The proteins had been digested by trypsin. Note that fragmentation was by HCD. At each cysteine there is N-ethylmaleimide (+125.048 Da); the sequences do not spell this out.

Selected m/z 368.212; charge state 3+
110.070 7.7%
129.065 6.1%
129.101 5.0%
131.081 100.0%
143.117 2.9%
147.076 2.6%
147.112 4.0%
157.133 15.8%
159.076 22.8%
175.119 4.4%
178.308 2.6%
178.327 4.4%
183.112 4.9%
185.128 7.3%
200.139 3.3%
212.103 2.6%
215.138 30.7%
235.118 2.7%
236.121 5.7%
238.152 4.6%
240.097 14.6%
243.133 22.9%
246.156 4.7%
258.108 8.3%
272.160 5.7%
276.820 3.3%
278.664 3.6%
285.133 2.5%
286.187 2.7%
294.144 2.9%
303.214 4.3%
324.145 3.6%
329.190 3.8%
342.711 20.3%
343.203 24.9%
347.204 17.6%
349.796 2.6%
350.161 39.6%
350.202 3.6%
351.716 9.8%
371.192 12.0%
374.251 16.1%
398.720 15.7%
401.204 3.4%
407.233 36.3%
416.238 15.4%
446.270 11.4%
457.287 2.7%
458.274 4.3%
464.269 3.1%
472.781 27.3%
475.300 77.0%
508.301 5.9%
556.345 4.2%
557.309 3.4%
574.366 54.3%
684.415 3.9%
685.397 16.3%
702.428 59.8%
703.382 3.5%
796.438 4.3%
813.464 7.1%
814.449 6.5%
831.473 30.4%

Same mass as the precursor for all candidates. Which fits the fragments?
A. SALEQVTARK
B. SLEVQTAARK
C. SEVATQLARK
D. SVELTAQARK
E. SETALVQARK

A, that is, SALEQVTARK. b and y ions matched in the spectrum: 15 for A, 4 for B, 4 for C, 4 for D and 4 for E.

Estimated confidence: confident
What each peak is:
147.11 y1
303.21 y2
374.25 y3
475.30 y4
238.15 y4^2
574.37 y5
702.43 y6
351.72 y6^2
831.47 y7
416.24 y7^2
472.78 y8^2
508.30 y9^2
159.08 b2
272.16 b3
401.20 b4
129.10 y1-H2O
286.19 y2-NH3
457.29 y4-H2O
458.27 y4-NH3
684.42 y6-H2O
685.40 y6-NH3
342.71 y6-H2O^2
343.20 y6-NH3^2
813.46 y7-H2O
814.45 y7-NH3
407.23 y7-H2O^2
464.27 y8-NH3^2
131.08 a2
157.13 internal AL-CO
185.13 internal AL
215.14 internal LE-CO
240.10 internal EQ-H2O
243.13 internal LE
258.11 internal EQ
371.19 internal LEQ